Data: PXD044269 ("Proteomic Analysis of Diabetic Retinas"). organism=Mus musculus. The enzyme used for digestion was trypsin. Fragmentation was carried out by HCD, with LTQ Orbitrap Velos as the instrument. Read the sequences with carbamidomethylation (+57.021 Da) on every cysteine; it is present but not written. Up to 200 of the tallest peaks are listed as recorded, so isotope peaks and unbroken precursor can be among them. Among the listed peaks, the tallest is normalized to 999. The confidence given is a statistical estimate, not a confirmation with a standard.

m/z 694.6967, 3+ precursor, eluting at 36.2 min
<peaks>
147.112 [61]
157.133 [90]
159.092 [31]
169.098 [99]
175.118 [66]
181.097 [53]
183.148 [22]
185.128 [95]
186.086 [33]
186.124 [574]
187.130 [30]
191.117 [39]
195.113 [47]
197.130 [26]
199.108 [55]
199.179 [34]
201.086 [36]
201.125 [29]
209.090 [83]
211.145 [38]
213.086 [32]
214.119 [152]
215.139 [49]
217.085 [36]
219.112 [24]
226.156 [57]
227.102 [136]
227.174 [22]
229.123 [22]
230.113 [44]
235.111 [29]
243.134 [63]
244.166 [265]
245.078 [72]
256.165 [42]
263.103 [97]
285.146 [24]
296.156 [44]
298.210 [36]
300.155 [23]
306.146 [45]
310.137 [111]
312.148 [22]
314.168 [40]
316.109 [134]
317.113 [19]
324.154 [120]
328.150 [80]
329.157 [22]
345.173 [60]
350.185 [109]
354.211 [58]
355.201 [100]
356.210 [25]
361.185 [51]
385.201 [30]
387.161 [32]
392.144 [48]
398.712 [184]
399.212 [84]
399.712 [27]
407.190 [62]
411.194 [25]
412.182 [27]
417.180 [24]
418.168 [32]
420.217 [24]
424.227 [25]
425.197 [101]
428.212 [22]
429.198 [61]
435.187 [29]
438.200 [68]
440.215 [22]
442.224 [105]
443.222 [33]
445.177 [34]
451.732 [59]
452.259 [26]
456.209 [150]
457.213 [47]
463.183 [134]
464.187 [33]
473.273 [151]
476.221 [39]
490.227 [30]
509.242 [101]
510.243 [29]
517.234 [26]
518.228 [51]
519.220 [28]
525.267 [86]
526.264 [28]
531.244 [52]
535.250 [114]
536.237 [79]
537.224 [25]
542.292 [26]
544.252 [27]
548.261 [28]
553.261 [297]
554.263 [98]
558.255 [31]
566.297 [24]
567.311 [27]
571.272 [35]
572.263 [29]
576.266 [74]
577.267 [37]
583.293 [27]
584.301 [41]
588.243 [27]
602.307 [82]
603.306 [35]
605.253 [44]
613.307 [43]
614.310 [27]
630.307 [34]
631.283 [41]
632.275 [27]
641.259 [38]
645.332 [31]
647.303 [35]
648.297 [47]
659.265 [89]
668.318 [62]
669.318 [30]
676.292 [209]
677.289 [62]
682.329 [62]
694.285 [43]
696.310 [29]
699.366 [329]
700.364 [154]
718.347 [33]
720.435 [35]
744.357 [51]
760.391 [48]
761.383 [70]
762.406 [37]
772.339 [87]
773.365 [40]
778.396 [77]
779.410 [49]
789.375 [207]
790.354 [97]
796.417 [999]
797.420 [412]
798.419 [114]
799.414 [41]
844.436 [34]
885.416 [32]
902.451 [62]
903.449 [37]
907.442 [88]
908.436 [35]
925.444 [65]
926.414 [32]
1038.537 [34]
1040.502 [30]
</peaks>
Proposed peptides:
* NVFDEAILAALEPPETQPK | secure
Chemical formula: C94H148N22O31 | Matched intensity: 66% | Bond coverage: 15 of 18 | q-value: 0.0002 | Organism: Mus musculus | Precursor neutral mass: 2081.068 Da
Peak labels:
  796.417 y7
  186.124 a2
  797.420 y7 iso1
  699.366 y6
  553.261 PPETQ internal
  244.166 y2
  676.292 b6
  789.375 b7
  398.712 y7++
  700.364 y6 iso1
  214.119 b2
  473.273 y4
  456.209 PETQ internal
  227.102 EP internal
  463.183 FDEA internal
  324.154 EPP internal
  798.419 y7 iso2
  310.137 PET-H2O internal
  350.185 y6++
  355.201 y3-NH3
  554.263 PPETQ internal iso1
  263.103 FD internal
  185.128 AI internal
  157.133 AI-CO internal
  659.265 b6-NH3
  907.442 y8-H2O
  772.339 b7-NH3
  399.212 y7++ iso1
  209.090 EP-H2O internal
  602.307 y5
  328.150 PET internal
  778.396 y7-H2O
  245.078 DE internal
  761.383 a7
  925.444 y8
  243.134 LE internal
  682.329 y6-NH3
  902.451 b8
  429.198 DEAI internal
  147.112 y1
  354.211 y3-H2O
  226.156 y2-H2O
  199.108 EP-CO internal
  361.185 b3
  215.139 LE-CO internal
  392.144 FDE internal
  648.297 a6
  457.213 PETQ internal iso1
  195.113 PP internal
  306.146 EPP-H2O internal
  605.253 b5
  230.113 TQ internal
  256.165 LAA internal
  584.301 y5-H2O
  314.168 EAI internal
  476.221 b4
  903.449 b8 iso1
  298.210 AIL internal
  201.086 EA internal
  603.306 y5 iso1
  1038.537 y9
  199.179 IL-CO internal
  464.187 FDEA internal iso1
  885.416 b8-NH3
  399.712 y7++ iso2
  227.174 IL internal